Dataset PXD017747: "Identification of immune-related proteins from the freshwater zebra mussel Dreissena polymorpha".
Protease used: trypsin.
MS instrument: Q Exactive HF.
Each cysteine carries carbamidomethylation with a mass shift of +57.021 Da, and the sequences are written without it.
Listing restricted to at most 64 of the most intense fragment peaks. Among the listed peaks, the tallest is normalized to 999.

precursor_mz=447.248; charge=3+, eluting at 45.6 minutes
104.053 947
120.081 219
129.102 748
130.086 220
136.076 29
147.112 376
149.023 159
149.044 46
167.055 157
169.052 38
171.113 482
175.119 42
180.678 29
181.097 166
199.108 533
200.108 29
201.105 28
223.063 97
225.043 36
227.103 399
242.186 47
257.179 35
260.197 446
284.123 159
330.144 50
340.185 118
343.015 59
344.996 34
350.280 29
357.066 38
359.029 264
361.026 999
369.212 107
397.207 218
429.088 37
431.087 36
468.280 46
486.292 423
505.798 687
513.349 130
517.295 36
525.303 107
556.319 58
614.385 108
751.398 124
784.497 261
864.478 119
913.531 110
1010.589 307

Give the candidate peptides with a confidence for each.
MPTPEGLKPEIK
Probability: 0.99

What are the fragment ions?
104.053 = imm(M), 129.102 = y1-H2O, 505.798 = y9++, 199.108 = int PT, 171.113 = int GL, 260.197 = y2, 486.292 = y4, 227.103 = int PE, 147.112 = y1, 1010.589 = y9, 784.497 = y7, 130.086 = y1-NH3, 397.207 = int PEGL, 181.097 = int PT-H2O, 284.123 = int PEG, 340.185 = int PEI, 913.531 = y8, 614.385 = y5, 525.303 = int PEGLK, 556.319 = y10++, 330.144 = b3, 242.186 = y2-H2O, 468.280 = y4-H2O, 201.105 = a2

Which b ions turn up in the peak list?
b3.

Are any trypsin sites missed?
Zero.

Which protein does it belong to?
Filamin-A (DPMN_032751, A0A9D4RKE0), residues 18 to 29.

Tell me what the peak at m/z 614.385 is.
That's y5 at m/z 614.385, in other words the last 5 residues (KPEIK), charge 1+.